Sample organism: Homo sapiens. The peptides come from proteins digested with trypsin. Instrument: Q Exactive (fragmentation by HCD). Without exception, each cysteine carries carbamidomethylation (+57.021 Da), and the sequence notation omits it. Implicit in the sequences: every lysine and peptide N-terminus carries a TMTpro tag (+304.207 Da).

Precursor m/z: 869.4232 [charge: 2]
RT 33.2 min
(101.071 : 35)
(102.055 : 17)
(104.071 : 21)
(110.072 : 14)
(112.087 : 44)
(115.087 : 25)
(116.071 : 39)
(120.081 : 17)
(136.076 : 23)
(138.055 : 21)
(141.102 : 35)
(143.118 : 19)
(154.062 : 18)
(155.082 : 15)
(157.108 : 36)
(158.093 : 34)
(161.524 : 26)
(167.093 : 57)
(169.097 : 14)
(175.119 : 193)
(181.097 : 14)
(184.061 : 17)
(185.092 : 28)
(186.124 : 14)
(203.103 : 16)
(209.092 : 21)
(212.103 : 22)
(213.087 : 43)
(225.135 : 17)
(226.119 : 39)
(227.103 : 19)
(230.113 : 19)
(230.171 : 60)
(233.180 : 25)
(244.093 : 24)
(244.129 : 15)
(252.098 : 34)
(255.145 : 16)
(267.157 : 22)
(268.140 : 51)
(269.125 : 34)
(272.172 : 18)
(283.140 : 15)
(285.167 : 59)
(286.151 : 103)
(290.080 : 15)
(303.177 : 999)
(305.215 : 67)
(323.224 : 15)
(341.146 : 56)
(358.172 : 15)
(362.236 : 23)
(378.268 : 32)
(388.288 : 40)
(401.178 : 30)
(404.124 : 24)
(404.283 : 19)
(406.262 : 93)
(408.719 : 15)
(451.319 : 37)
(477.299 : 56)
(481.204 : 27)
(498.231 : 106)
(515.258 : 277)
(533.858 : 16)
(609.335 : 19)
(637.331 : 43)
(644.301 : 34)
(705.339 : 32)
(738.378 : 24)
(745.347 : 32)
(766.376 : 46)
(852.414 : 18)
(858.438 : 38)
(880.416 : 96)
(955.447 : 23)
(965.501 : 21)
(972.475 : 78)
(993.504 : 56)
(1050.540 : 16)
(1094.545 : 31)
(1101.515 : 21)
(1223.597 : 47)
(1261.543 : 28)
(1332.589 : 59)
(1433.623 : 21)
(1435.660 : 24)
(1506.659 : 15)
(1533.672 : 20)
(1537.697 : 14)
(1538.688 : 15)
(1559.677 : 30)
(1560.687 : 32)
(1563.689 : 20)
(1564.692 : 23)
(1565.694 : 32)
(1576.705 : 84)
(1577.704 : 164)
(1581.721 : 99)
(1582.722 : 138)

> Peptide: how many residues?
The peptide has 12 residues.

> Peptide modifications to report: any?
No, there is none to report.

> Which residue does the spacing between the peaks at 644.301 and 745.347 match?
Gap: 101.046 | Match: threonine (T) | Residue mass: 101.048

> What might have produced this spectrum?
TACENLTEPDQR, 0.99

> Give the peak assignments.
* 101.071 = Q immonium
* 102.055 = E immonium
* 112.087 = R-NH3 immonium
* 157.108 = y1-H2O+
* 158.093 = y1-NH3+
* 175.119 = y1+
* 185.092 = internal PD-CO
* 209.092 = internal EP-H2O
* 213.087 = internal PD
* 227.103 = internal EP
* 244.093 = internal EN
* 285.167 = y2-H2O+
* 286.151 = y2-NH3+
* 290.080 = internal CE
* 303.177 = y2+
* 305.215 = intact tag
* 341.146 = internal PDQ
* 378.268 = a1+
* 401.178 = y3-NH3+
* 404.124 = internal CEN
* 406.262 = b1+
* 477.299 = b2+
* 498.231 = y4-NH3+
* 515.258 = y4+
* 609.335 = a3+
* 637.331 = b3+
* 644.301 = y5+
* 738.378 = a4+
* 745.347 = y6+
* 766.376 = b4+
* 858.438 = y7+
* 880.416 = b5+
* 955.447 = y8-NH3+
* 965.501 = a6+
* 972.475 = y8+
* 993.504 = b6+
* 1094.545 = b7+
* 1101.515 = y9+
* 1223.597 = b8+
* 1261.543 = y10+
* 1332.589 = y11+
* 1435.660 = b10+

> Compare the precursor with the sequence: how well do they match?
Compared with the calculated m/z (869.4235), the error amounts to -0.3 ppm.

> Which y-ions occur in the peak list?
y1, y2, y4, y5, y6, y7, y8, y9, y10 and y11.

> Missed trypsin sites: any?
There are none.

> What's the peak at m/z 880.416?
m/z 880.416: b5+, the first 5 residues (TACEN), charge 1+.